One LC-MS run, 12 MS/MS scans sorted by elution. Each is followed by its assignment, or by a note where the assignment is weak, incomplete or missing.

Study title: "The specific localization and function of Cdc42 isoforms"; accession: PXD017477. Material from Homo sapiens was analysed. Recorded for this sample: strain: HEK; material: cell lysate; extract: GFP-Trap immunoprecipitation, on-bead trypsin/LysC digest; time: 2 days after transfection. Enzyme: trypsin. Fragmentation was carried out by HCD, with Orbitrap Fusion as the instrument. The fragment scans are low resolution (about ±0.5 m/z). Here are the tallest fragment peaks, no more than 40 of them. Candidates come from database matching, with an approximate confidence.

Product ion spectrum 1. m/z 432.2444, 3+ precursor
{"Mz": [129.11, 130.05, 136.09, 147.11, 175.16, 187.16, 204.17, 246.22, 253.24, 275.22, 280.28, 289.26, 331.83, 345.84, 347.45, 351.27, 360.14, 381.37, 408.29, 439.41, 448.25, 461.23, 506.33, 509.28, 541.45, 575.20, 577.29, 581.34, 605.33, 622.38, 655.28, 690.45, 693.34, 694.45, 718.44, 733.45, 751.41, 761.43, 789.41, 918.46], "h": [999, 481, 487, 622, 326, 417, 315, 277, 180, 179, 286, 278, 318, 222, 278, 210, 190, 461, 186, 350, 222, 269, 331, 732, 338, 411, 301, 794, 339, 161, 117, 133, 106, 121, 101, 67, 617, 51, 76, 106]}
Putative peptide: RYKELVEMVK
Estimated confidence: firm
Other candidates: -
Peak labels: y1 (147.11) | y2 (246.22) | y4 (506.33) | y5 (605.33) | y6 (718.44) | b3 (448.25) | b4 (577.29) | b4++ (289.26) | b5 (690.45) | b5++ (345.84) | b6 (789.41) | b7 (918.46) | b9++ (575.20) | a6 (761.43) | a1 or y1-H2O (129.11) | y6++ or y3-NH3 (360.14) | immonium Y (136.09)

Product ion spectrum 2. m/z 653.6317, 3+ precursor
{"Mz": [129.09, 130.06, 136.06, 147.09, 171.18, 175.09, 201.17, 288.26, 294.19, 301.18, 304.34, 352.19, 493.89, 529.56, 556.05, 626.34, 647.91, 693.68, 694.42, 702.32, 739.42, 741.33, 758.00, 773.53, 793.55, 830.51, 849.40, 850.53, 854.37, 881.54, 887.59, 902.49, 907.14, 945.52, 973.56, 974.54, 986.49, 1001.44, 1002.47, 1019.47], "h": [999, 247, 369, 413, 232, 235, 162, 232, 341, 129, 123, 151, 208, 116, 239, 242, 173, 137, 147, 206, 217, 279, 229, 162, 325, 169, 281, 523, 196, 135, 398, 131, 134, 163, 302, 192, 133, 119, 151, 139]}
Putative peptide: GKDIEDGDKFICNDDFK
Estimated confidence: good
Other candidates: -
Peak labels: y1 (147.09) | y2 (294.19) | y6 (741.33) | y7 (854.37) | y8 (1001.44) | y13++ (773.53) | y15++ (887.59) | b3 (301.18) | b16++ (907.14) | y1-H2O (129.09) | prec-H2O+++ (647.91)

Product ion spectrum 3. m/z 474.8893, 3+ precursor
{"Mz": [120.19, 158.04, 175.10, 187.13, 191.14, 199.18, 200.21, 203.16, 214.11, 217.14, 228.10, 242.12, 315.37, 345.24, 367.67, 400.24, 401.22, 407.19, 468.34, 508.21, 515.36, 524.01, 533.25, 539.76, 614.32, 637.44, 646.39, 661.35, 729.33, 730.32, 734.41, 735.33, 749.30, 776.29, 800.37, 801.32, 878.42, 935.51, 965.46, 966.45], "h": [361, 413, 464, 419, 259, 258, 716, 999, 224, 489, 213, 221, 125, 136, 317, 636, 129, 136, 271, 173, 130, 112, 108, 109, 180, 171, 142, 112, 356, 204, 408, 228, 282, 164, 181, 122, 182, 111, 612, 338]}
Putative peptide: MVNLSECMDPKR
Estimated confidence: good
Other candidates: -
Peak labels: y1 (175.10) | y3 (400.24) | y4 (515.36) | y6 (749.30) | y7 (878.42) | y8 (965.46) | y9++ (539.76) | b3 (345.24) | y1-NH3 (158.04) | y11-H2O++ (637.44) | a2 (203.16) | y5 or y11++ (646.39) | y3 M+1 (401.22) | y8 M+1 (966.45)

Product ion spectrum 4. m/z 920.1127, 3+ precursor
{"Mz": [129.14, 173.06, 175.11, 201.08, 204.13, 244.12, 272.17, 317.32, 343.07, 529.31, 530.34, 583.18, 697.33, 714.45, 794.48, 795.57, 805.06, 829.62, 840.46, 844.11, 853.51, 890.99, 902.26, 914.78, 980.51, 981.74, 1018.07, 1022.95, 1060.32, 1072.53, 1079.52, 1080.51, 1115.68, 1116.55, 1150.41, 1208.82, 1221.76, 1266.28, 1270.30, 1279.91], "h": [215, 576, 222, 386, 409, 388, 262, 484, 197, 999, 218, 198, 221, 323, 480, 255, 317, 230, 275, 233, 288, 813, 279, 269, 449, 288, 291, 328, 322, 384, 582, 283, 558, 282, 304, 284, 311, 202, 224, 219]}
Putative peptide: SIAACHNVGLLAHDGQVNEDGQPDLGK
Estimated confidence: good
Other candidates: -
Peak labels: y2 (204.13) | y3 (317.32) | y5 (529.31) | y7 (714.45) | y8 (829.62) | y10 (1072.53) | y15++ (805.06) | y16++ (840.46) | y23++ (1208.82) | y25++ (1279.91) | b2 (201.08) | b3 (272.17) | b4 (343.07) | b6 (583.18) | b7 (697.33) | b11 (1079.52) | b12 (1150.41) | b16++ (794.48) | b17++ (844.11) | b20++ (1022.95) | b22++ (1115.68) | b24++ (1221.76) | y1-H2O (129.14) | a2 (173.06) | a3 (244.12) | b9 or y25+++ (853.51) | y5 M+1 (530.34) | b11 M+1 (1080.51)

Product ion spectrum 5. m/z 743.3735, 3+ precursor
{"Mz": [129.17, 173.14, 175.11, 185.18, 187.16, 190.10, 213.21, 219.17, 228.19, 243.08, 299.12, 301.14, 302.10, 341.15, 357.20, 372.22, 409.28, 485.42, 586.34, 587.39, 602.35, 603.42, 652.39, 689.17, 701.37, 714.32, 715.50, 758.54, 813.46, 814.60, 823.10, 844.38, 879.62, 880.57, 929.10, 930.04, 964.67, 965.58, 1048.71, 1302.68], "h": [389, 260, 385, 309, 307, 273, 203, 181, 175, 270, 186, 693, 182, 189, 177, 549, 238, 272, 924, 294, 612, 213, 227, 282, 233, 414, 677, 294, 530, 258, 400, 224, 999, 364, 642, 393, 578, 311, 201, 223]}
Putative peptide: DGQAVLENVSEGGKELPGCLGR
Estimated confidence: good
Other candidates: -
Peak labels: y1 (175.11) | y6 (602.35) | y7 (715.50) | y8 (844.38) | y13 (1302.68) | y14++ (701.37) | y15++ (758.54) | y16++ (823.10) | y17++ (879.62) | y18++ (929.10) | y19++ (964.67) | b2 (173.14) | b3 (301.14) | b4 (372.22) | y6 M+1 (603.42)

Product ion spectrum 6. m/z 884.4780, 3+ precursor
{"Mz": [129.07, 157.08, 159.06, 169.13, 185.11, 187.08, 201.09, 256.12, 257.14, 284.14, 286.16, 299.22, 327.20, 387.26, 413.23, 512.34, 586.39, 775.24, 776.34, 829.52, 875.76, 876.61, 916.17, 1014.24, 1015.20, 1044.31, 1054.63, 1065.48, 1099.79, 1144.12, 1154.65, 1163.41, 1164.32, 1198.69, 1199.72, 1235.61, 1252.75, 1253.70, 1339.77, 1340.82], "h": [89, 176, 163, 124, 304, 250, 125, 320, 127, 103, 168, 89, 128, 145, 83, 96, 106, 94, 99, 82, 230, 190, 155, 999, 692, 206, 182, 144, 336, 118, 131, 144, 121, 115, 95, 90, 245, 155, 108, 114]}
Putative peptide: ALAAQGLPVSCTAESPTPQALATGIRK
Estimated confidence: good
Other candidates: -
Peak labels: y8 (829.52) | y10 (1054.63) | y12 (1252.75) | y13 (1339.77) | y18++ (916.17) | y20++ (1014.24) | y23++ (1163.41) | y24++ (1198.69) | b2 (185.11) | b3 (256.12) | b4 (327.20) | b6 (512.34) | y1-H2O (129.07) | y2-NH3 (286.16) | y12-NH3 (1235.61) | a2 (157.08) | a4 (299.22) | y12 M+1 (1253.70) | y13 M+1 (1340.82)

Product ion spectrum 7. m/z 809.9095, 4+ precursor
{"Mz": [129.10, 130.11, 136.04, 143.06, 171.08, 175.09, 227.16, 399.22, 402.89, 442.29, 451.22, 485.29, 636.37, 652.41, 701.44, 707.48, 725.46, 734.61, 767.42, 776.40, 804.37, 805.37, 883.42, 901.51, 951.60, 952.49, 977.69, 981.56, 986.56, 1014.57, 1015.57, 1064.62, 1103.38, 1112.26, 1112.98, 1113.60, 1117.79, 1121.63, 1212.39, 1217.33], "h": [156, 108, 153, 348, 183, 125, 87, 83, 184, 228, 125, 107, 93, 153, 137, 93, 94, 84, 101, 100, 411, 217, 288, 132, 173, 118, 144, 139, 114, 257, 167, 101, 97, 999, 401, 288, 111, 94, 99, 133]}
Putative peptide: RSPSTATLSLPSLEAYRDPSCLSPASSLSSR
Estimated confidence: good
Other candidates: -
Peak labels: y1 (175.09) | y6 (636.37) | y7 (707.48) | y8 (804.37) | y8++ (402.89) | y21++ (1112.26) | y23++ (1212.39) | b3++ (171.08) | b7 (701.44) | b9 (901.51) | b9++ (451.22) | b10 (1014.57) | b23++ (1217.33) | b2-NH3 (227.16) | b9-H2O (883.42) | a1 (129.10) | y10-H2O or a10 (986.56) | immonium Y (136.04) | y8 M+1 (805.37) | b10 M+1 (1015.57)

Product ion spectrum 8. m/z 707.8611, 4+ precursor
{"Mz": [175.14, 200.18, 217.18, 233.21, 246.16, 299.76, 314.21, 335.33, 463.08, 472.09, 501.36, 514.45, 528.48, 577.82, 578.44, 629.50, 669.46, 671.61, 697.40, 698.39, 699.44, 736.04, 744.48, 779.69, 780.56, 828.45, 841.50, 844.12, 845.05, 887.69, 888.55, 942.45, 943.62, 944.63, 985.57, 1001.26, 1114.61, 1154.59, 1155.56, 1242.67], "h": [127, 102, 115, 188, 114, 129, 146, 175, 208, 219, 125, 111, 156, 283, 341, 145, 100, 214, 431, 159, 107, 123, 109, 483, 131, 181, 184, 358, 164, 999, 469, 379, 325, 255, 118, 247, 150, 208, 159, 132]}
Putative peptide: QADIVTFPEINLMNESSELHTQLAK
Estimated confidence: tentative
Other candidates: -
Peak labels: y6 (697.40) | y11 (1242.67) | y13++ (744.48) | b9++ (501.36) | b10 (1114.61) | b12++ (671.61) | y3-NH3 (314.21) | b2 or y2-H2O (200.18) | b18-H2O++ or b9 (1001.26) | y6 M+1 (698.39)

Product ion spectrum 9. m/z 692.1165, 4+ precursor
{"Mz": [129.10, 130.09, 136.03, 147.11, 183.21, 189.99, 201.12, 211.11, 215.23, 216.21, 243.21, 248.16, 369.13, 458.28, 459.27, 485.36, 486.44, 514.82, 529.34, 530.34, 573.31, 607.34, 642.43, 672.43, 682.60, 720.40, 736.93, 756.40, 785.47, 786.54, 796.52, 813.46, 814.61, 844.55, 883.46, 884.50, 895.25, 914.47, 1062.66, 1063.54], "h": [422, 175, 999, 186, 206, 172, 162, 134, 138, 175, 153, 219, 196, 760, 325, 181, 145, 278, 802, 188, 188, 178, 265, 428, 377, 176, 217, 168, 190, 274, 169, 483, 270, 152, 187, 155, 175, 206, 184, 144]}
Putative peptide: SKDIEVLEGKPIYVDCYGNLAPLTK
Estimated confidence: good
Other candidates: -
Peak labels: y1 (147.11) | y2 (248.16) | y4 (458.28) | y5 (529.34) | y6 (642.43) | y7 (756.40) | y8 (813.46) | b2 (216.21) | b5 (573.31) | b6 (672.43) | b7 (785.47) | b8 (914.47) | b13++ (736.93) | b14++ (786.54) | b19++ (1062.66) | y1-H2O (129.10) | y8-NH3 or b22-H2O+++ (796.52) | immonium Y (136.03) | y4 M+1 (459.27) | y5 M+1 (530.34) | y8 M+1 (814.61)

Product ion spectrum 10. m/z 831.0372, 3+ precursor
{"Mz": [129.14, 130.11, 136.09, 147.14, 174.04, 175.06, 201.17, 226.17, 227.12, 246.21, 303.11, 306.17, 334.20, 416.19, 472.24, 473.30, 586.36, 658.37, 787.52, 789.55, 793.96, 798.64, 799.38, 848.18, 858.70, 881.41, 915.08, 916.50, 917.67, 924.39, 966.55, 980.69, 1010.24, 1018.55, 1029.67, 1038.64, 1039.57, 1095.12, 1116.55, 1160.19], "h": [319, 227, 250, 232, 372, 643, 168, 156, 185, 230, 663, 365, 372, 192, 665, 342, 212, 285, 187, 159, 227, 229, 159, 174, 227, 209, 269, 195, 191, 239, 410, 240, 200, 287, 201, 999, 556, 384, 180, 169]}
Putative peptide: [+42.0106]-MELGSCLEGGREAAEEEGEPEVK
Estimated confidence: good
Other candidates: -
Peak labels: y1 (147.14) | y2 (246.21) | y4 (472.24) | y6 (658.37) | y7 (787.52) | y8 (916.50) | y10 (1116.55) | y15++ (793.96) | y16++ (858.70) | y17++ (915.08) | y18++ (966.55) | y20++ (1038.64) | y21++ (1095.12) | b1 (174.04) | b2 (303.11) | b3 (416.19) | y1-H2O (129.14) | y20-H2O++ (1029.67) | y19++ or b19++ (1010.24)

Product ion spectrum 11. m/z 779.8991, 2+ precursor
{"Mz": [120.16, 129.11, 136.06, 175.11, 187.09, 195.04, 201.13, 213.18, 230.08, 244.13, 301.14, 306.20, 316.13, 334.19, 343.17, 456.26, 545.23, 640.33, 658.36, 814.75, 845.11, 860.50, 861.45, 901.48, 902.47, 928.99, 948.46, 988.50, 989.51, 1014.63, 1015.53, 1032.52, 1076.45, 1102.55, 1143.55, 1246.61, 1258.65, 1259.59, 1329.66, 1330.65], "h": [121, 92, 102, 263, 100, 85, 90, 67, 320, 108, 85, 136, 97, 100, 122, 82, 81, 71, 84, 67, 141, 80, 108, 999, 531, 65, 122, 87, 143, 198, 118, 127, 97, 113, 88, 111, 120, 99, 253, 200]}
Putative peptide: TQADELPACLLSAAR
Estimated confidence: good
Other candidates: -
Peak labels: y1 (175.11) | y9 (901.48) | y10 (1014.63) | y11 (1143.55) | y12 (1258.65) | y13 (1329.66) | b2 (230.08) | b3 (301.14) | b5 (545.23) | b6 (658.36) | b2-NH3 (213.18) | b6-H2O (640.33) | y9 M+1 (902.47) | y10 M+1 (1015.53) | y12 M+1 (1259.59) | y13 M+1 (1330.65)

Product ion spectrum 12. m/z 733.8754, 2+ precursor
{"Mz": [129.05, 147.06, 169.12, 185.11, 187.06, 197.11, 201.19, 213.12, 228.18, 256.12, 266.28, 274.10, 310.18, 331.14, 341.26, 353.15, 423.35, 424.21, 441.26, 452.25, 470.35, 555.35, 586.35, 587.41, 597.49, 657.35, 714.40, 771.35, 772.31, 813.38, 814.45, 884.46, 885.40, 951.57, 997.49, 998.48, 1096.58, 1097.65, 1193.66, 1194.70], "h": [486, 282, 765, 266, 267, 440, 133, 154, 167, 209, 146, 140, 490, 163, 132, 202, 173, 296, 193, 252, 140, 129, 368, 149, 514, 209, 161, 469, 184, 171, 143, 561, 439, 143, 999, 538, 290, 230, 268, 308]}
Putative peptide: EGSPVLLNCLMYK
Estimated confidence: good
Other candidates: -
Peak labels: y1 (147.06) | y2 (310.18) | y3 (441.26) | y5 (657.35) | y6 (771.35) | y7 (884.46) | y8 (997.49) | y9 (1096.58) | y10 (1193.66) | y10++ (597.49) | b2 (187.06) | b3 (274.10) | b5 (470.35) | y1-H2O (129.05) | y3-NH3 (424.21) | b2-H2O (169.12) | b3-H2O (256.12) | b4-H2O (353.15) | b5-H2O (452.25) | a6 (555.35) | y6 M+1 (772.31) | y8 M+1 (998.48) | y9 M+1 (1097.65)